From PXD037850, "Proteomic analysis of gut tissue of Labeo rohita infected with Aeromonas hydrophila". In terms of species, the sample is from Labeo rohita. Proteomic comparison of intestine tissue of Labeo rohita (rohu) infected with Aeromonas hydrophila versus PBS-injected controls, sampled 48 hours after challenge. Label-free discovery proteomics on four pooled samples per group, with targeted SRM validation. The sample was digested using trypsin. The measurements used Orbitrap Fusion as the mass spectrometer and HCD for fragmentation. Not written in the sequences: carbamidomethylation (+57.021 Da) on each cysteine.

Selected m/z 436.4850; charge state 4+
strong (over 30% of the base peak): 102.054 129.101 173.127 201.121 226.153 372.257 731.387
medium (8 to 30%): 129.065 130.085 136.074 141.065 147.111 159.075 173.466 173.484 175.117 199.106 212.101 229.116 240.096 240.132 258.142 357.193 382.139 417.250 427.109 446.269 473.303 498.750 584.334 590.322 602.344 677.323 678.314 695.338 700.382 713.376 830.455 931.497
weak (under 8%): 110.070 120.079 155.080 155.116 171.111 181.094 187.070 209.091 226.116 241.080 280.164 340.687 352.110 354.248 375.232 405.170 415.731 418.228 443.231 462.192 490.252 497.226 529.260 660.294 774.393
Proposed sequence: EQEKPTVTVEETPKK, secure
PTMs: none | Formula: C75H127N19O28 | Theoretical neutral mass: 1741.9098 Da | Mass error: +0.6 ppm | Matched intensity: 44% | Bonds covered: 7 of 14 | Stretches of unproven order: E1-V7, P13-K14
Peak identities:
129.101,y1-H2O
731.387,y6
372.257,y3
102.054,a1
147.111,y1
473.303,y4
713.376,y6-H2O
677.323,b12-H2O²⁺
602.344,y5
357.193,y6-H2O²⁺
240.096,b2-H2O
830.455,y7
130.085,y1-NH3
584.334,y5-H2O
931.497,y8
241.080,b2-NH3
415.731,y7²⁺
354.248,y3-H2O
497.226,b4-H2O